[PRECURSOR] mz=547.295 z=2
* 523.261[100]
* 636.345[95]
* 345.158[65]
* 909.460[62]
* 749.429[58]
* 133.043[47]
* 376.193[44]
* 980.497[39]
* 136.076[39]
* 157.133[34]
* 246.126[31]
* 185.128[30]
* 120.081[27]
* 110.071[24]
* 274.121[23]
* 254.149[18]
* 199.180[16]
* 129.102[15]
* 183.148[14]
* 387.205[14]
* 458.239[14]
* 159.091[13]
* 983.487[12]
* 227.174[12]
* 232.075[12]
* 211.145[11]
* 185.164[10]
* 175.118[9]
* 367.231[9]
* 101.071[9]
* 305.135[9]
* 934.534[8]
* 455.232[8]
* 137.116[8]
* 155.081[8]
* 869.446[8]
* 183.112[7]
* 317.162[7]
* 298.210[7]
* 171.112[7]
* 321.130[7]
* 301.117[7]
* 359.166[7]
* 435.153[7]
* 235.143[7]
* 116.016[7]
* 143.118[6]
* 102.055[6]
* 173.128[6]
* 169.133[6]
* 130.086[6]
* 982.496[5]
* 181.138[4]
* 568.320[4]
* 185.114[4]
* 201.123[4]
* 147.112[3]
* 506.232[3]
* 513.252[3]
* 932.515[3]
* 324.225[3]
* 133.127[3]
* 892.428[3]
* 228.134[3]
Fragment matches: 120.08: immonium F, 133.04: immonium C(cam), 157.13: a2, 175.12: y1, 185.13: b2, 199.18: int(LL-CO), 227.17: int(LL), 232.08: int(AC(+57.02)), 246.13: int(C(+57.02)L-CO), 274.12: int(C(+57.02)L), 317.16: a3, 345.16: b3, 359.17: y4-NH3, 376.19: y4, 387.21: int(C(+57.02)LL), 455.23: y8++, 458.24: b4, 506.23: y5-NH3, 523.26: y5, 636.35: y6, 749.43: y7, 892.43: y8-NH3, 909.46: y8, 980.50: y9
Peptide candidates:
1. IAC(+57.02)LLFGGSR 0.99
Modifications: carbamidomethylation on C3; Molecular formula: C48H80N14O13S; Share of listed intensity explained: 69%; Bonds covered: 7 of 9; Neutral mass: 1092.575 Da; Stretches of unproven order: G7-S9

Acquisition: Sample source (organism): Homo sapiens. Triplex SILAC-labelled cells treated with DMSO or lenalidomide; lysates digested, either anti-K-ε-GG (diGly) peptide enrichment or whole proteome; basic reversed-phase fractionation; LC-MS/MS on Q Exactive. Recorded for this sample: extract: diGly (K-epsilon-GG) ubiquitin remnant enrichment; method: triplex SILAC (light/medium/heavy), basic reversed-phase fractionation, Q Exactive; silac mix: light lenalidomide 1 uM, medium lenalidomide 0.1 uM, heavy DMSO; fraction: 4. Ions fragmented via HCD.